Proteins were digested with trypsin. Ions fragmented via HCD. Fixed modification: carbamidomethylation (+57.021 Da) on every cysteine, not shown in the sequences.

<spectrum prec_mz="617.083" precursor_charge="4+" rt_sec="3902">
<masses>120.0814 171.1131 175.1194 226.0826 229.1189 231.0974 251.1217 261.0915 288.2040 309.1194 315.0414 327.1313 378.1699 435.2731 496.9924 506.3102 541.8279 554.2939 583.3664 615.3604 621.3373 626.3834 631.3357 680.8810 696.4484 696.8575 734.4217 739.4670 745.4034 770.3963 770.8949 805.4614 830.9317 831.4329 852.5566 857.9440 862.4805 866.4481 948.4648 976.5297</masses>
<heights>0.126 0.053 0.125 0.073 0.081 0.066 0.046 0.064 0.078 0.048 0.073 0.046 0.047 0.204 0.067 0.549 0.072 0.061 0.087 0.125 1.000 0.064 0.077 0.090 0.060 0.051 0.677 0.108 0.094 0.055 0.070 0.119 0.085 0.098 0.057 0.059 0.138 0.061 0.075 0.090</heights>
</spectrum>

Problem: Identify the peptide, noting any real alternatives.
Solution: RKPIMIITEFMENGALDAFLR
Probability correct: 0.99

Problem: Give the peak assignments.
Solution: y1 (175.1194), y2 (288.2040), y3 (435.2731), y4 (506.3102), y5 (621.3373), y6 (734.4217), y7 (805.4614), y8 (862.4805), y9 (976.5297), b5 (626.3834), b6 (739.4670), b7 (852.5566), b9(2+) (541.8279), b10(2+) (615.3604), b11(2+) (680.8810), b12(2+) (745.4034), b14(2+) (830.9317), b14(3+) (554.2939), b15(2+) (866.4481), b15-17(2+) (857.9440), int LD (229.1189), int TE (231.0974), int ME (261.0915), int TEF (378.1699), imm. F (120.0814), b14(2+)+i (831.4329)

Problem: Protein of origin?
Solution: Ephrin type-A receptor 1 (EPHA1, P21709), residues 695 to 715.

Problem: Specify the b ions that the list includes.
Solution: b5, b6, b7, b9, b10, b11, b12, b14 and b15.